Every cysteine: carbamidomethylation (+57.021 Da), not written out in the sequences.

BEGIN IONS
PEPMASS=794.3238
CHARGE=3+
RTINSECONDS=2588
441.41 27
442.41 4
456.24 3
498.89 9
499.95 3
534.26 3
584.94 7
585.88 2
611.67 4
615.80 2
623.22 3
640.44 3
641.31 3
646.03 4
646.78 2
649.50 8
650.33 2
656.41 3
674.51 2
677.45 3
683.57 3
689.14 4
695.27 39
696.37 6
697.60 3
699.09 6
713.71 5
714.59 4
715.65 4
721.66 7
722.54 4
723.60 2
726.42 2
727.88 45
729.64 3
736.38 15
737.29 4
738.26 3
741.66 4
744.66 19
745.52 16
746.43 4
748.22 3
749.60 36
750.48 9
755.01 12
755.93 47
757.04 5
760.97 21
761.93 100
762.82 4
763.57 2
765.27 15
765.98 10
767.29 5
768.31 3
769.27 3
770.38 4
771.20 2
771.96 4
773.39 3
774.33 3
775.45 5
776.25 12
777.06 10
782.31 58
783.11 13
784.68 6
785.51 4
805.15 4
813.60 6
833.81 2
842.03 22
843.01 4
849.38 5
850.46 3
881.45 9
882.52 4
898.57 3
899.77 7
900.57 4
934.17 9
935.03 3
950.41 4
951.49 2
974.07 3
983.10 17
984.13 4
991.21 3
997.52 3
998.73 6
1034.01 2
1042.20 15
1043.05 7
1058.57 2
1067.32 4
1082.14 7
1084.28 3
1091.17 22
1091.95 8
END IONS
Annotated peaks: 441.41: y8^2, 456.24: y4, 498.89: y9^2, 649.50: y12^2, 656.41: y6, 695.27: y20-H3PO4^3, 699.09: b6, 727.88: y20^3, 749.60: y14^2, 755.93: b7, 757.04: b7 13C, 761.93: parent-H3PO4^3, 842.03: y16^2, 881.45: y8, 882.52: y8 13C, 934.17: y18-H3PO4^2, 983.10: y18^2 or b19-H3PO4^2, 1042.20: y20-H3PO4^2, 1084.28: b10, 1091.17: y20^2
Peptide matches:
1) AESES[+79.9663]DGQAEETADPQSLHSGR, probability 80%
2) AES[+79.9663]ESDGQAEETADPQSLHSGR, probability 20%
Source protein: Eukaryotic translation initiation factor 4 gamma 3 (Eif4g3, Q80XI3); Position in protein: 468-489

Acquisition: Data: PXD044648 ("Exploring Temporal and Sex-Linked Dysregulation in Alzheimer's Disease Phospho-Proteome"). Sample source (organism): Mus musculus. The sample: material: hippocampus; time: 9 months of age; extract: TiO2-enriched phosphopeptides. Digest: trypsin. MS/MS on LTQ Orbitrap Elite, fragmentation by CID. Expect fragment mass errors of up to 0.5 m/z.